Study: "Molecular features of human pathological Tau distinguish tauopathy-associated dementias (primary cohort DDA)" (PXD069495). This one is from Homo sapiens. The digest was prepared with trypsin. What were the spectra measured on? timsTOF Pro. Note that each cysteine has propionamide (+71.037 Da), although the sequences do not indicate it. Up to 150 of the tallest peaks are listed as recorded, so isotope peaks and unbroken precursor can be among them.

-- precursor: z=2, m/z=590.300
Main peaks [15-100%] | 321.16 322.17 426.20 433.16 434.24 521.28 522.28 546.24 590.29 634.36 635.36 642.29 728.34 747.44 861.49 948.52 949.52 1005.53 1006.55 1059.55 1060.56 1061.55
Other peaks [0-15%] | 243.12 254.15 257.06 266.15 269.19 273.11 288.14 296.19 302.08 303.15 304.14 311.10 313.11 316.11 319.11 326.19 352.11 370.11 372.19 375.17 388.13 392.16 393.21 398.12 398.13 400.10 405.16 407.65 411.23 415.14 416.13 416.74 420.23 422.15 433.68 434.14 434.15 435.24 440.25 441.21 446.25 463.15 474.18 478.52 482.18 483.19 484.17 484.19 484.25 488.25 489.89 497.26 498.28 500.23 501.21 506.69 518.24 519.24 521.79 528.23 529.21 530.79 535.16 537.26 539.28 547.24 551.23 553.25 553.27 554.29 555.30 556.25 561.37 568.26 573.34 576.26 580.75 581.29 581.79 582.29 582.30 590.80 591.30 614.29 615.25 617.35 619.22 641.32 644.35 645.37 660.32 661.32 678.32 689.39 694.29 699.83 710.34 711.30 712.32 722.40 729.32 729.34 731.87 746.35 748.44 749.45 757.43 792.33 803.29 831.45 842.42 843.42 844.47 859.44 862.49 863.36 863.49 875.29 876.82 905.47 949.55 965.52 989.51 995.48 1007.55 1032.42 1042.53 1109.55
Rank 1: CGSNLLSICK, probability 99%
Modified residues: only the fixed ones
Molecular formula: C48H86N14O16S2
Calculated mass: 1178.5788 Da
Bond coverage: 8 of 9
Protein: Myelin proteolipid protein (PLP1, P60201)
Residues: 220-229
Species: Homo sapiens
Order taken from the database: C9-K10
Identified fragments:
* 521.28 = y4
* 634.36 = y5
* 321.16 = y2
* 635.36 = y5 M+1
* 861.49 = y7
* 948.52 = y8
* 546.24 = b5
* 747.44 = y6
* 590.29 = parent++
* 522.28 = y4 M+1
* 322.17 = y2 M+1
* 728.34 = b7-H2O
* 949.52 = y8 M+1
* 434.24 = y3
* 1005.53 = y9
* 642.29 = b6-NH3
* 529.21 = b5-NH3
* 862.49 = y7 M+1
* 591.30 = parent++ M+2
* 319.11 = b3
* 288.14 = int(IC)
* 748.44 = y6 M+1
* 729.32 = b7-NH3
* 547.24 = b5 M+1
* 581.29 = parent-H2O++
* 590.80 = parent++ M+1
* 641.32 = b6-H2O
* 863.49 = y7 M+2
* 581.79 = parent-H2O++ M+1
* 528.23 = b5-H2O
* 746.35 = b7
* 842.42 = b8-NH3
* 518.24 = a5
* 415.14 = b4-H2O
* 416.13 = b4-NH3
* 375.17 = int(SIC)
* 435.24 = y3 M+1
* 749.45 = y6 M+2
* 843.42 = b8-NH3 M+1
* 519.24 = a5 M+1
* 372.19 = int(GSNL)
* 844.47 = y7-NH3
* 304.14 = y2-NH3
* 859.44 = b8